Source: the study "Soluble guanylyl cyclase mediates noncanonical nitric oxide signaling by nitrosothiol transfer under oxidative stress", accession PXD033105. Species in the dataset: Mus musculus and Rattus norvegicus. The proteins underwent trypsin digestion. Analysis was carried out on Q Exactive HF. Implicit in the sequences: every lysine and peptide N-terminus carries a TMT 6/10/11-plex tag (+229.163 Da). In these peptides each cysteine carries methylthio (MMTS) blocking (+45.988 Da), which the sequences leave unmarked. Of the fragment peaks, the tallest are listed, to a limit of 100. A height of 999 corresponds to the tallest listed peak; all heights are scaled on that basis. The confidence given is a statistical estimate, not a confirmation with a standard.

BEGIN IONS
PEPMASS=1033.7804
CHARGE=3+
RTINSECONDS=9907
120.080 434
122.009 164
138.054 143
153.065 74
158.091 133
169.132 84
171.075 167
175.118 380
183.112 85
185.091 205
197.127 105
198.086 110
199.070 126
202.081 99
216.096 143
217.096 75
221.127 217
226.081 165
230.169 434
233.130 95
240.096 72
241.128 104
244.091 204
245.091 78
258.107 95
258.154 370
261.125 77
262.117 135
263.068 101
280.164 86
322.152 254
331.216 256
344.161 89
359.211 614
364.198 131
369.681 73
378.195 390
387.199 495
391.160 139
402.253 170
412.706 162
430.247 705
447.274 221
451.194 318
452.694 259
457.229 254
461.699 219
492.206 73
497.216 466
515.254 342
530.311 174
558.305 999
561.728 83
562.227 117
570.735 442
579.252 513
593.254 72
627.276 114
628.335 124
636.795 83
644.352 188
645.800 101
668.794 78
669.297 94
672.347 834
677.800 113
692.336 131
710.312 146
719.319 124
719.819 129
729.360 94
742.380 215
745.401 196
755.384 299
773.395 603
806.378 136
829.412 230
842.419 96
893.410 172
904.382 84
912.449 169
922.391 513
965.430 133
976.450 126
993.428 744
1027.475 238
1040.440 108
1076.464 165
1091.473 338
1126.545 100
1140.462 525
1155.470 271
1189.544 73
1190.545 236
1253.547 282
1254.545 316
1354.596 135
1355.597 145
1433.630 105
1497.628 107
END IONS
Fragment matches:
120.080: immonium F
158.091: y1-NH3
175.118: y1
230.169: tag ion
331.216: a1
359.211: b1
391.160: int(FNE)
402.253: a2
430.247: b2
492.206: int(TFNE)
530.311: a3
558.305: b3
644.352: a4
672.347: b4
745.401: a5
755.384: b5-H2O
773.395: b5
904.382: b6-H2O
922.391: b6
965.430: a7
993.428: b7
1040.440: y8
1076.464: b8-CH4SO
1140.462: b8
1155.470: y9
1189.544: b9-CH4SO
1253.547: b9
1254.545: y10
1354.596: b10
1355.597: b10 13C
1497.628: y12
Sequences that fit: {"EAQNTCAM[Oxidation]LTTFNEVDM[Dioxidation]SNIQEMR": "60%", "EAQNTCAM[Oxidation]LTTFNEVDMSNIQEM[Dioxidation]R": "25%"}